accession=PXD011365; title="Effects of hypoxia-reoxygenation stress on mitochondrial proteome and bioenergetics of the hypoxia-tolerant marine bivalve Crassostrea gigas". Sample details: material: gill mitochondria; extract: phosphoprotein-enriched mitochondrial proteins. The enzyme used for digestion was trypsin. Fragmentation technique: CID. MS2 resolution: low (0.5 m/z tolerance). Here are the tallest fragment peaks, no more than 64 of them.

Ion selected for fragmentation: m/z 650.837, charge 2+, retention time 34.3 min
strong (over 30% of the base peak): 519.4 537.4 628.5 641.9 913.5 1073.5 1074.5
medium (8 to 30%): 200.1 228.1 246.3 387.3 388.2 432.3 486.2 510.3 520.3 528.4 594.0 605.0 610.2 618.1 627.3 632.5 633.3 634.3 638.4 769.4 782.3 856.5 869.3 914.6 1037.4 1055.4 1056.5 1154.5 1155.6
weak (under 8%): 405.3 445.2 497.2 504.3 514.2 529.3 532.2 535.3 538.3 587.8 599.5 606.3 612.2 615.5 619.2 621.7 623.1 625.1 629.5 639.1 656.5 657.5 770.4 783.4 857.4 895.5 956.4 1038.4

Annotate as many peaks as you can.
200.1 is a2, 228.1 is b2, 246.3 is y2, 388.2 is b3, 432.3 is y4, 445.2 is b4, 504.3 is a5, 514.2 is b5-H2O, 519.4 is y5, 520.3 is y5+i, 528.4 is b10²⁺ or y10-H2O²⁺, 532.2 is b5, 537.4 is y10²⁺, 594.0 is y11²⁺, 627.3 is b6-H2O, 638.4 is y6-H2O, 641.9 is prec-H2O²⁺, 656.5 is y6, 769.4 is y7, 770.4 is y7+i, 782.3 is b7, 783.4 is b7+i, 856.5 is y8, 857.4 is y8+i, 869.3 is b8, 895.5 is y9-H2O, 913.5 is y9, 914.6 is y9+i, 956.4 is b9, 1037.4 is b10-H2O, 1038.4 is b10-H2O+i, 1055.4 is b10, 1073.5 is y10, 1074.5 is y10+i, 1154.5 is b11, 1155.6 is b11+i

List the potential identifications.
(+57.02)-GLC(+57.02)GSIHSSVVK
Match probability: 85%

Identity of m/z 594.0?
m/z 594.0 is identified as y11²⁺, representing the last 11 residues (LCGSIHSSVVK), charge 2+.